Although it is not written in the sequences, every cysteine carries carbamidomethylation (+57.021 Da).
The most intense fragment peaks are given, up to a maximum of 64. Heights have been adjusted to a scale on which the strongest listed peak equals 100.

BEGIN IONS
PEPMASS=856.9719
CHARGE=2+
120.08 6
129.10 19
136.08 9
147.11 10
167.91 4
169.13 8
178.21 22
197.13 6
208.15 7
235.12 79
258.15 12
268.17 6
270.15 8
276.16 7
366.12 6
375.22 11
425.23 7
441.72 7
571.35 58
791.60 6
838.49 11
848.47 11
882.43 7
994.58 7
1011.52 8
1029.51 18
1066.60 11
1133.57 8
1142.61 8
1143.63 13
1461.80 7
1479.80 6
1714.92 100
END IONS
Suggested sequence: HPTAIQAYFLPVVEK, confident
Molecular formula: C82H125N19O21
Monoisotopic mass: 1711.9297 Da
Bond coverage: 8 of 14
Protein: Esterase FE4-like (LOC113498983, A0A7E5W3A0)
Protein positions: 272-286
Protein's organism: Trichoplusia ni
Peaks accounted for: 235.12 is b2, 571.35 is y5, 129.10 is y1-H2O, 1029.51 is b9, 258.15 is y2-H2O, 848.47 is prec-NH3^2+, 375.22 is y3, 147.11 is y1, 136.08 is Imm-Y, 1142.61 is b10, 270.15 is int. PTA, 1011.52 is b9-H2O, 169.13 is int. PV-CO, 994.58 is y8, 276.16 is y2, 441.72 is b8^2+, 1461.80 is y13-NH3, 197.13 is int. PV, 120.08 is Imm-F

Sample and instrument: Organisms in this study: Spodoptera frugiperda and Trichoplusia ni. Conditions of this sample: strain: High Five; material: cells; extract: tryptic peptides, high pH reversed-phase prefractionated; method: MaxQuant Andromeda peak list, HCD FTMS. Digestion of the proteins employed trypsin. These are deconvoluted peaks, so an ion of higher charge, the precursor included, can appear at its 1+ m/z.